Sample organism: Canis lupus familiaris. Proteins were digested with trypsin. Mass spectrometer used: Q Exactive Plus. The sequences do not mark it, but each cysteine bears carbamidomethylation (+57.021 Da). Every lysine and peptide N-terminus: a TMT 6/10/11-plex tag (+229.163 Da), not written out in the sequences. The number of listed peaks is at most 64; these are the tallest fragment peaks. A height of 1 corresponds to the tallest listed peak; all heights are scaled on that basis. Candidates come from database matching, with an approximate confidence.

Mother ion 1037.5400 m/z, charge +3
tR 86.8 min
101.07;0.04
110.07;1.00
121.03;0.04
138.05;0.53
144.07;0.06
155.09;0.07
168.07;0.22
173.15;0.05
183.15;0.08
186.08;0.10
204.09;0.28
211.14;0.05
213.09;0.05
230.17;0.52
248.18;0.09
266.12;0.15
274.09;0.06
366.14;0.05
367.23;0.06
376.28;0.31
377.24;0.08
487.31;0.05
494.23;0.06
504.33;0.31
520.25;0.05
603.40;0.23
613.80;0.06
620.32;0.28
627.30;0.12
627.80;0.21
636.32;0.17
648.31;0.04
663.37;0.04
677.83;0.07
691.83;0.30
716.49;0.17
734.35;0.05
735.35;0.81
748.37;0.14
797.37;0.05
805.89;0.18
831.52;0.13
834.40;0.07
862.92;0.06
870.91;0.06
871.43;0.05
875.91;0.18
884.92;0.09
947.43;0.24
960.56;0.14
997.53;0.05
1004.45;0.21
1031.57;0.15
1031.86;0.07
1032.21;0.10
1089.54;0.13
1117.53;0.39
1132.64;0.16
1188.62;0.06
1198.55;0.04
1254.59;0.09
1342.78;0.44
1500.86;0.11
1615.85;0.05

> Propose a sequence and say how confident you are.
FQDDPDGLHQLDGTPLTAEDIVQK, probability 99%

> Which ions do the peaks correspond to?
376.28,y1
504.33,y2
603.40,y3
716.49,y4
831.52,y5
960.56,y6
1132.64,y8
1342.78,y10
1500.86,y12
997.53,y16²⁺
1188.62,y20²⁺
377.24,b1
620.32,b3
735.35,b4
947.43,b6
1004.45,b7
1117.53,b8
1254.59,b9
627.80,b9²⁺
691.83,b10²⁺
748.37,b11²⁺
805.89,b12²⁺
834.40,b13²⁺
884.92,b14²⁺
487.31,y2-NH3
797.37,b12-NH3²⁺
875.91,b14-H2O²⁺
1089.54,a8
1031.86,precursor-NH3³⁺
183.15,internal-PL-CO
211.14,internal-PL
213.09,internal-DP
266.12,internal-HQ
494.23,internal-HQLD
520.25,internal-PDGLH
627.30,internal-PLTAED
648.31,internal-PDGLHQ
101.07,immonium Q
110.07,immonium H
230.17,whole tag

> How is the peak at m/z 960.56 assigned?
m/z 960.56 is y6: the last 6 residues (EDIVQK), charge 1+.

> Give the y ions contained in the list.
y1, y2, y3, y4, y5, y6, y8, y10, y12, y16 and y20.

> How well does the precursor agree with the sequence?
The error is +0.3 ppm, given a calculated m/z of 1037.5397.

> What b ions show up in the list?
b1, b3, b4, b6, b7, b8, b9, b10, b11, b12, b13 and b14.